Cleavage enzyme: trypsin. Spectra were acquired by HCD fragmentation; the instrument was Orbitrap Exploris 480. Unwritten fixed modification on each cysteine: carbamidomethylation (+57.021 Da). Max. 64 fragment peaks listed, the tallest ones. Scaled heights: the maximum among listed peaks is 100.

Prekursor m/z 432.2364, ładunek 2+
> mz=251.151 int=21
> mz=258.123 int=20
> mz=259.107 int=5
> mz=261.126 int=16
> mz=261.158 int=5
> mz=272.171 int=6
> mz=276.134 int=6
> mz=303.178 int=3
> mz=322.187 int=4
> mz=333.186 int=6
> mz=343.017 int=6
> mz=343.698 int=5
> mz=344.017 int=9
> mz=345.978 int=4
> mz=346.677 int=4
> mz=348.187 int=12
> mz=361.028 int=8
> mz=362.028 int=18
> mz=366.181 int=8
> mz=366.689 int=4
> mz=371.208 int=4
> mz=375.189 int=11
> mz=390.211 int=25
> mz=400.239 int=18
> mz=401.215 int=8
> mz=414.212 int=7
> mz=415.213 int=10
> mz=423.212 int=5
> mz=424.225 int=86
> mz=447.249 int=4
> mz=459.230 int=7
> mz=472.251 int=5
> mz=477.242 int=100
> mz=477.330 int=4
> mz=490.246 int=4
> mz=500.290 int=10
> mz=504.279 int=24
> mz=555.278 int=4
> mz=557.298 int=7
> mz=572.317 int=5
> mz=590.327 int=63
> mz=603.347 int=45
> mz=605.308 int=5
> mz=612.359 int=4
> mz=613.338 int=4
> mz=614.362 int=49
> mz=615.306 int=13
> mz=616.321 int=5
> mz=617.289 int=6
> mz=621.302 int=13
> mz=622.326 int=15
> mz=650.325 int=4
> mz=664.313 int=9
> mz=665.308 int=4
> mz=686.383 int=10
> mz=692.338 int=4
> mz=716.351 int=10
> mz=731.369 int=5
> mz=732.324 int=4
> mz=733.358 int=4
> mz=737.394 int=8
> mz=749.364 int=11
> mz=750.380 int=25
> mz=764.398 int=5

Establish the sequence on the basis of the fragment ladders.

Precursor m/z = 432.2364, charge = 2+, neutral mass = 862.458 Da.

y series (read from the C-terminus; start 19.018, water plus a proton):
y 261.158: +242.140 = a gap that fits E + L/I, or K + N (order open)
y 348.187: +87.029 = S
y 447.249: +99.062 = V
y 504.279: +57.030 = G
y 603.347: +99.068 = V
y 750.380: +147.033 = M(+15.99)
How far from the last y ion to MH+? 113.09 = L/I

Putting the steps together: LM(ox)VGVS[242.140]. This is not a full sequence. Leu and Ile weigh the same, so both are written L.

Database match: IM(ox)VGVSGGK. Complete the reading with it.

- GGK: calculated 242.138, observed 242.140
Peptide mass: 862.458 Da (calculated).

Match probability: 0.99
What each peak is:
261.126	b2
261.158	y3
348.187	y4
366.689	y8-H2O++
400.239	p-CH4SO++
447.249	y5
504.279	y6
603.347	y7
686.383	y8-CH4SO
733.358	y8-NH3
750.380	y8
Probably co-isolated: QFISGTGR, 2+, precursor 433.23. Ions: b2 276.134, y3 333.186, y4 390.211, y5 477.242, y6 590.327, y7 737.394